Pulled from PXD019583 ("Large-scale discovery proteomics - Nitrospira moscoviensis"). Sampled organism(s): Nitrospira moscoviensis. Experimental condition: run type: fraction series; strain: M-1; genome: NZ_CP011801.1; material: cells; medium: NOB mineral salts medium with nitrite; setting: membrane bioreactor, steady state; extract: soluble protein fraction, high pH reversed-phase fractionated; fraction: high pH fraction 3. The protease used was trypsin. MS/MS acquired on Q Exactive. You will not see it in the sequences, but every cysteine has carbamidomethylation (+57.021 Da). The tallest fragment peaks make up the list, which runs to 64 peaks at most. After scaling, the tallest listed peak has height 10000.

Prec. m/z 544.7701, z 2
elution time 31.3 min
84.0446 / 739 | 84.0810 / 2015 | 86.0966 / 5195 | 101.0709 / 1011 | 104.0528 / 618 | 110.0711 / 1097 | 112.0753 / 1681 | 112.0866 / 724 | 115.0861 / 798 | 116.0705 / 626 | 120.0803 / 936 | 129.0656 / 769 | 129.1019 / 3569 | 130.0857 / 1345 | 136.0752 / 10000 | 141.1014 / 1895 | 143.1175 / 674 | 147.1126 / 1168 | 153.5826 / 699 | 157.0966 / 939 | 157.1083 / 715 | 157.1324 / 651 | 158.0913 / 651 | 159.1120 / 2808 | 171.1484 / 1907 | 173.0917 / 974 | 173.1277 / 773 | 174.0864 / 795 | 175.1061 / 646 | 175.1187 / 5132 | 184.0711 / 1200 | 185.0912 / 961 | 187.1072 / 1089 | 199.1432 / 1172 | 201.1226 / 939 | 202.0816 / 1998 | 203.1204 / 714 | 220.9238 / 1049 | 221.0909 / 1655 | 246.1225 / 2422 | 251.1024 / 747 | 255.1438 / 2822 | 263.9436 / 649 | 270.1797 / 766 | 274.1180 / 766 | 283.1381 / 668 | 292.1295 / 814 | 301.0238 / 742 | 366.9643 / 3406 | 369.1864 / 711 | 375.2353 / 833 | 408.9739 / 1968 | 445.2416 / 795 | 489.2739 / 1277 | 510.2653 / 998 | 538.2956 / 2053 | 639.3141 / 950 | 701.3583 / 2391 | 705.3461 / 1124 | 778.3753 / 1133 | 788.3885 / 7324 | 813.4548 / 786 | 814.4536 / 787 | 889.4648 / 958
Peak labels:
y1 +R	175.12
y3 +TV	375.24
y4 +Y	538.30
y5 +Y	701.36
y6 +S	788.39
b3 +GGS	202.08
y1-H2O	157.11
y1-NH3	158.09
b3-H2O	184.07
b4-H2O	283.14
a3	174.09
immonium R-NH3	112.09
immonium Y	136.08
Sequences that fit:
1. GGSVSYYTVR - 0.99
Modified residues: none; Monoisotopic mass: 1087.5298 Da; Mass error: -3.8 ppm; Cleavages seen: 6 of 9; Taxon: Nitrospira moscoviensis; Measured neutral mass: 1087.526 Da; Residues whose order the peaks leave open: G1-S3, T8-V9